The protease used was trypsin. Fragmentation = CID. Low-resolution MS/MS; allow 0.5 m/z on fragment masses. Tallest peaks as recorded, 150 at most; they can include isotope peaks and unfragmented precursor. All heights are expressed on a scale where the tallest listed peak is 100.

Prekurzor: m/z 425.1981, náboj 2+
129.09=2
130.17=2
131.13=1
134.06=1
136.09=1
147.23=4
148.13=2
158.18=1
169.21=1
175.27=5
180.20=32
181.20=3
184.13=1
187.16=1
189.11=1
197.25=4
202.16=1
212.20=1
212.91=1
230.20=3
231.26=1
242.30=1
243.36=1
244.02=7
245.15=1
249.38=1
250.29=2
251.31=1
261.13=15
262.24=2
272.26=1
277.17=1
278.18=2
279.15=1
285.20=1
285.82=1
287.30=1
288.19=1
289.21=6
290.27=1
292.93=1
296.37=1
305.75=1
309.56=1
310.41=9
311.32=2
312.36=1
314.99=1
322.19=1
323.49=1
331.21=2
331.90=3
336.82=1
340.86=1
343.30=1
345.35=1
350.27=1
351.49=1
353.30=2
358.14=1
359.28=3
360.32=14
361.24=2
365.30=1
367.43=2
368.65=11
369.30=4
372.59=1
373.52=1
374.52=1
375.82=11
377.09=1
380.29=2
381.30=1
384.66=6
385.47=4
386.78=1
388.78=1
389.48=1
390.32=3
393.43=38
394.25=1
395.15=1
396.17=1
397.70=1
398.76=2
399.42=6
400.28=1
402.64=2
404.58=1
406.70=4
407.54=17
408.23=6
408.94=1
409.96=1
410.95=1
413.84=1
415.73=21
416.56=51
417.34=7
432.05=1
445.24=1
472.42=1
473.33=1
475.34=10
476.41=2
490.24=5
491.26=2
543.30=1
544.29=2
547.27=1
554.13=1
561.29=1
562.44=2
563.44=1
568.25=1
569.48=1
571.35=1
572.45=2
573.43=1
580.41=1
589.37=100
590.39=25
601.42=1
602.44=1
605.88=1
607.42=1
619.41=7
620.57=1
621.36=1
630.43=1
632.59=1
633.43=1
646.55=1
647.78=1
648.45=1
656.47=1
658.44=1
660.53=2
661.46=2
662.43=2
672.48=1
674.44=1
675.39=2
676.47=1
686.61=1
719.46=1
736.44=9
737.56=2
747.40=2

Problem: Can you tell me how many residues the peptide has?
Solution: A total of 7 residues.

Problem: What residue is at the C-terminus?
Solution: Residue: arginine (R).

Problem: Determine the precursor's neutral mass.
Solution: Evaluating 2 × (m/z − 1.00728) gives 848.382 Da.

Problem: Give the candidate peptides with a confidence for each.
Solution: LM(ox)NDANR
How sure: confident

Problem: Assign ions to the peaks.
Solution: y1 +R (175.27) | y2 +N (289.21) | y3 +A (360.32) | y4 +D (475.34) | y5 +N (589.37) | y6 +M(ox) (736.44) | y6 2+ (368.65) | b2 +LM(ox) (261.13) | b4 +ND (490.24) | prec-H2O 2+ (416.56) | y3 M+1 (361.24) | y4 M+1 (476.41) | b4 M+1 (491.26) | y5 M+1 (590.39) | y6 M+1 (737.56)